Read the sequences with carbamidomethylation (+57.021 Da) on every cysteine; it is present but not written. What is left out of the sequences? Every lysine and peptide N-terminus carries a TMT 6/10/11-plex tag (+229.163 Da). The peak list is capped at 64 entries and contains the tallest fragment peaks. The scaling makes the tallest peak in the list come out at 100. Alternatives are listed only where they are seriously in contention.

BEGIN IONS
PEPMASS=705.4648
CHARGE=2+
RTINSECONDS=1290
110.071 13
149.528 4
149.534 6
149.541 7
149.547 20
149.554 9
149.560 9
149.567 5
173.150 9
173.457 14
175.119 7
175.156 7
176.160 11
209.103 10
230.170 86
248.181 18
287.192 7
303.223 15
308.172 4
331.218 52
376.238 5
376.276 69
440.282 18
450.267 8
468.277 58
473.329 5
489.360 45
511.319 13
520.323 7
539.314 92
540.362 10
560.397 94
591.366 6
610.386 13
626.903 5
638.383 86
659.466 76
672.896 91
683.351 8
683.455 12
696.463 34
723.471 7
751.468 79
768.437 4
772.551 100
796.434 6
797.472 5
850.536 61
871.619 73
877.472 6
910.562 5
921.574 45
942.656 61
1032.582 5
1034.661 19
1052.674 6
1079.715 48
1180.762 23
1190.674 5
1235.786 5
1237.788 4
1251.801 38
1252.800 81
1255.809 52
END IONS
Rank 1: THAVLVALK [0.99]
Chemical formula: C60[13C]8H118N14[15N]2O15 | Theoretical neutral mass: 1408.9172 Da | Precursor error: -1.5 ppm | Share of listed intensity explained: 72% | Backbone bonds with an ion: 8 of 8 | Protein's organism: Homo sapiens | Order not shown by the fragments: none
Fragment matches: 772.55 y5+; 560.40 y3+; 539.31 b3+; 230.17 cleaved tag; 638.38 b4+; 751.47 b5+; 659.47 y4+; 871.62 y6+; 376.28 y1+; 850.54 b6+; 942.66 y7+; 468.28 b2+; 331.22 b1+; 1079.72 y8+; 489.36 y2+; 921.57 b7+; 696.46 prec-H2O++; 1034.66 b8+; 440.28 a2+; 303.22 a1+; 511.32 a3+; 110.07 imm H; 610.39 a4+; 540.36 y8++; 209.10 internal HA; 450.27 b2-H2O+; 723.47 a5+; 376.24 b5++; 308.17 internal HAV

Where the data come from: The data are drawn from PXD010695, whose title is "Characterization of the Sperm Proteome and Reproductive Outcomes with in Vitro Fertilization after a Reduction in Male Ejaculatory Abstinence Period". The analysed material came from Homo sapiens. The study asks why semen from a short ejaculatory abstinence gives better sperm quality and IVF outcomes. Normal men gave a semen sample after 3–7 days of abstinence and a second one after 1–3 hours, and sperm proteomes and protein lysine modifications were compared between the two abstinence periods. Experimental condition: material: sperm from semen; clinical group: normal. Protease used: trypsin. Instrument: Orbitrap Fusion (fragmentation by HCD).